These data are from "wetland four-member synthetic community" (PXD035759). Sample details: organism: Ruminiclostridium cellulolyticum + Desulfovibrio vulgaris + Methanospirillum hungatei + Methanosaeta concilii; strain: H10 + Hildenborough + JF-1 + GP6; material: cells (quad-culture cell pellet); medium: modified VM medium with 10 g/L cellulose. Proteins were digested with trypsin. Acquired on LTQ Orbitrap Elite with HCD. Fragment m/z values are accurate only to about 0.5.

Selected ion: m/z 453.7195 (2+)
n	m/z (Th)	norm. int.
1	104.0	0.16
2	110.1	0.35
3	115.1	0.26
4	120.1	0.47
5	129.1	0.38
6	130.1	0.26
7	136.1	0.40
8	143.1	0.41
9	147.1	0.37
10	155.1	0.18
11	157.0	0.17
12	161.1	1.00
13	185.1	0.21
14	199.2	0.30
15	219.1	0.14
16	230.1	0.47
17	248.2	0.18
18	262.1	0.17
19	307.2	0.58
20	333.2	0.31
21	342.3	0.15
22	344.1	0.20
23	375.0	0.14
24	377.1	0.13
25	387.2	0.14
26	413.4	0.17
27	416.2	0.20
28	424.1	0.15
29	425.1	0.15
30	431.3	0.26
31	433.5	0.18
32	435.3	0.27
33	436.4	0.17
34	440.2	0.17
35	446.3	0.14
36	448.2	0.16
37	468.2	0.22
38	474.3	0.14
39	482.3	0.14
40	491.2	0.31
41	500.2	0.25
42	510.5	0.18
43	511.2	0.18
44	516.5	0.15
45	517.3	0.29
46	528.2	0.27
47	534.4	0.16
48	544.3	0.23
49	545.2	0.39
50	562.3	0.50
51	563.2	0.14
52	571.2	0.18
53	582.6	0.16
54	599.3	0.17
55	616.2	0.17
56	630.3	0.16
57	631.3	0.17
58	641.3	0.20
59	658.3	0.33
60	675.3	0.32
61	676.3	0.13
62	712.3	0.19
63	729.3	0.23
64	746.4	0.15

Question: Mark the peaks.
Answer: 120.1 imm. F | 143.1 y2-H2O | 161.1 y2 | 230.1 b2 | 344.1 b3 | 416.2 y5 | 491.2 b4 | 544.3 b5-H2O | 545.2 b5-NH3 | 562.3 b5 | 563.2 b5 M+1 | 658.3 b6-NH3 | 675.3 b6 | 676.3 b6 M+1 | 729.3 b7-NH3 | 746.4 b7

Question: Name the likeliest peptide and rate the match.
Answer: NDNFALAAA
Posterior probability: 99%